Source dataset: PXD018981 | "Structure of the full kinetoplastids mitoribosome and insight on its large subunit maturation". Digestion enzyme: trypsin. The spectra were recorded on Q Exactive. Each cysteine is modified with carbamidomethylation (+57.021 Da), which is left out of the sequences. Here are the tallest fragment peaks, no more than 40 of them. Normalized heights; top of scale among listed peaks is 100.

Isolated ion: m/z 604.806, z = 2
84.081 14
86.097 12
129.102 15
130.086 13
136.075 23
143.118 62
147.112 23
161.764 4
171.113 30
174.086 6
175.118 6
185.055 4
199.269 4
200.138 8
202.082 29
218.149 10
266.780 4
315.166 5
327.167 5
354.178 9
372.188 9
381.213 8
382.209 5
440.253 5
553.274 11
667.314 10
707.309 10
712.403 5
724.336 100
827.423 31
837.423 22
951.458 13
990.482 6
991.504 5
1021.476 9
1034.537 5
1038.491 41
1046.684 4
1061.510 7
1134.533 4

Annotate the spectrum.
y1+ 175.118, y4+ 553.274, y5+ 667.314, y6+ 724.336, y7+ 837.423, y8+ 951.458, y9+ 1038.491, b2+ 171.113, b4+ 372.188, y6-NH3+ 707.309, y9-NH3+ 1021.476, b4-H2O+ 354.178, a2+ 143.118, internal SN-CO 174.086, internal SN 202.082, internal SNI 315.166, Imm-L/I 86.097, Imm-Y 136.075

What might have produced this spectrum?
1. AVSNIGNYNTR (firm, 99%)

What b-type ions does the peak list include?
b2 and b4.

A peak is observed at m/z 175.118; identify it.
The ion observed at m/z 175.118 is y1+. It represents the last residue (R), charge 1+.

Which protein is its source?
Uncharacterized protein (C3747_313g18, A0A2V2V8G6, Trypanosoma cruzi), residues 165 to 175.

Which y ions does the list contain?
y1, y4, y5, y6, y7, y8 and y9.